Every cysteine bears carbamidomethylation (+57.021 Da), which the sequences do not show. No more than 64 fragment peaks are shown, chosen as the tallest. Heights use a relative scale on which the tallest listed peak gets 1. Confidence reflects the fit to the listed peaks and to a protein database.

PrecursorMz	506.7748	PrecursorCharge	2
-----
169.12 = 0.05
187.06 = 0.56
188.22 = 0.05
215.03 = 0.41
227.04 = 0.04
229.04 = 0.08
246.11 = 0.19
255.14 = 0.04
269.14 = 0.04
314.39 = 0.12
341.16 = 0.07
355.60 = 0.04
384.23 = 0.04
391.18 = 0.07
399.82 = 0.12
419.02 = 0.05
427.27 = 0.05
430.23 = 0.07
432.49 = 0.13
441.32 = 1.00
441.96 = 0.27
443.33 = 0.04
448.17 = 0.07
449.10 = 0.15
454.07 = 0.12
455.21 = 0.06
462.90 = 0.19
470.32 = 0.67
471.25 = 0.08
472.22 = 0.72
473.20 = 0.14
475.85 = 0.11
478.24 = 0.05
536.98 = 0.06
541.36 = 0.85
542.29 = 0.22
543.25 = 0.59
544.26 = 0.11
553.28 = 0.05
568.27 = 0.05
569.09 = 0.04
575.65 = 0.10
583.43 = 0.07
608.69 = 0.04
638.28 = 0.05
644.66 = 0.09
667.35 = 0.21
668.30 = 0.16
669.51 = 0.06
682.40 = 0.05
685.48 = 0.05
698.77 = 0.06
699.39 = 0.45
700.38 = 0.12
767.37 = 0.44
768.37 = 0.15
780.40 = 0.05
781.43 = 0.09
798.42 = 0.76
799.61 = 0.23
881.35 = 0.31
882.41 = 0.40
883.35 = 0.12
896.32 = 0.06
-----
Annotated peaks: y2 +NL (246.11); y4 +PE (472.22); y5 +A (543.25); y6 +R (699.39); y7 +V (798.42); y7(2+) (399.82); b2 +DV (215.03); b4 +VR (470.32); b5 +A (541.36); b6 +P (638.28); b7 +E (767.37); b8 +N (881.35); b8(2+) (441.32); y2-NH3 (229.04); y6-NH3 (682.40); y7-H2O (780.40); y7-NH3 (781.43); a2 (187.06); b4 M+1 (471.25); y4 M+1 (473.20); b5 M+1 (542.29); y5 M+1 (544.26); y6 M+1 (700.38); b7 M+1 (768.37); y7 M+1 (799.61)
Sequence: DVVRAPENL
Confidence in the match: 0.99
Other possibilities: none close
PTMs: none
Elemental formula: C43H73N13O15
Calculated mass: 1011.5349 Da
Precursor error: +0.1 ppm
Protein: Probable 5-methyltetrahydropteroyltriglutamate--homocysteine methyltransferase (met26, Q9UT19)
Species: Schizosaccharomyces pombe
Observed mass: 1011.535 Da
Order not fixed by the main ion series: D1-V2

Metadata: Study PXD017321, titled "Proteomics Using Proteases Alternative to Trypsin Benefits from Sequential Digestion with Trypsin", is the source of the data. Sample origin: Schizosaccharomyces pombe OY26. Experimental condition: strain: oy26; material: whole cell lysate; extract: in-gel digest with AspN. Digested with Asp-N. Spectra were acquired by CID fragmentation; the instrument was LTQ Orbitrap Elite. Fragments were measured at unit resolution, so match them within 0.5 m/z.